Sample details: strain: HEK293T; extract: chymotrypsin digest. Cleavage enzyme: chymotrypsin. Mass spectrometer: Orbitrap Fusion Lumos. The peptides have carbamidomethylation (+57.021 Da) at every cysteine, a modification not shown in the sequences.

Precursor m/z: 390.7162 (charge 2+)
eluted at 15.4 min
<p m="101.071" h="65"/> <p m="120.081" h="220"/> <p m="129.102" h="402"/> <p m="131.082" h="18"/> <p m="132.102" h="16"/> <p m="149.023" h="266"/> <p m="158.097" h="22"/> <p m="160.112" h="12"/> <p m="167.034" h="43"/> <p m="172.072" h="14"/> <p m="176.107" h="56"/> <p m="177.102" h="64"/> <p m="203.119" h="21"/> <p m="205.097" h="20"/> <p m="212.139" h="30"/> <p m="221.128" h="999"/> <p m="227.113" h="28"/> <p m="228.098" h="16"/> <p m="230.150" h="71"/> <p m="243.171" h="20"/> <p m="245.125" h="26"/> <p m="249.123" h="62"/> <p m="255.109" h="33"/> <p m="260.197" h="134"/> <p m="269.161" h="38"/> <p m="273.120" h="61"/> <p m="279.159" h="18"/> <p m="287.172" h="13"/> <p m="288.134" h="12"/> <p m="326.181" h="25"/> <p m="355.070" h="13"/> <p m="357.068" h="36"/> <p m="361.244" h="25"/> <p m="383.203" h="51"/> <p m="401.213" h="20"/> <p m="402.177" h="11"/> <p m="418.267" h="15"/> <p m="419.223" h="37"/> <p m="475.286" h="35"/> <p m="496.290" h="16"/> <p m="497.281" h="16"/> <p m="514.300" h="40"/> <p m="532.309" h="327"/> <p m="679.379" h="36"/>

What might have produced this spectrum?
TFGGGTKL (almost certain)

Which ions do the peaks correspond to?
a(2) 221.128, y(6) 532.309, imm F 120.081, y(2) 260.197, int(TK) 230.150, int(FG-28) 177.102, b(2) 249.123, int(GGGT) 273.120, y(6)-18 514.300, int(GTK-18) 269.161, y(7) 679.379, y(5) 475.286, int(TK-18) 212.139, y(3) 361.244, int(FG) 205.097, y(2)-17 243.171, y(1) 132.102, y(4) 418.267, int(GGG) 172.072, int(GTK) 287.172, b(3)-18 288.134, b(5)-18 402.177